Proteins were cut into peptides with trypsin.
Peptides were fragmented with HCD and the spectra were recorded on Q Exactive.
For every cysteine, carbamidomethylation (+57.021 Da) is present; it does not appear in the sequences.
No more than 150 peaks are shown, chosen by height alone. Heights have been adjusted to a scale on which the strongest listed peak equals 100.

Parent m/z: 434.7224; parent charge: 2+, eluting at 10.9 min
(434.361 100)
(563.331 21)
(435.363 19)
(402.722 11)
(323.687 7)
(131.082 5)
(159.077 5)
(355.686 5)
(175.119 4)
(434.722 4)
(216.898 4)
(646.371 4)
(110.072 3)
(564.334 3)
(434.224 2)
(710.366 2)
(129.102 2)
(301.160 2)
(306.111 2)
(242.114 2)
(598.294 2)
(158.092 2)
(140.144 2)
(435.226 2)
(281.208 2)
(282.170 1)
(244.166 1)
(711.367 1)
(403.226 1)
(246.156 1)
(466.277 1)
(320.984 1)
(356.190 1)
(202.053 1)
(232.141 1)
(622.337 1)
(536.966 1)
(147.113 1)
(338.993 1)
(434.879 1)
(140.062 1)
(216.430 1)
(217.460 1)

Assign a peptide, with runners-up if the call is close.
SAM[Oxidation]PYKR
How sure: fairly confident, 95%

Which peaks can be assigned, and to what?
175.119  y(1)
466.277  y(3)
563.331  y(4)
282.170  y(4) 2+
710.366  y(5)
355.686  y(5) 2+
159.077  b(2)
306.111  b(3)
158.092  y(1)-NH3
646.371  y(5)-CH4SO
323.687  y(5)-CH4SO 2+
242.114  b(3)-CH4SO
131.082  a(2)
402.722  p-CH4SO 2+
434.722  p 2+
356.190  y(5) 2+ iso1
403.226  p-CH4SO 2+ iso1
435.226  p 2+ iso1
564.334  y(4) iso1
711.367  y(5) iso1

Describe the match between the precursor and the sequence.
Expected m/z 434.7209; deviation +3.4 ppm.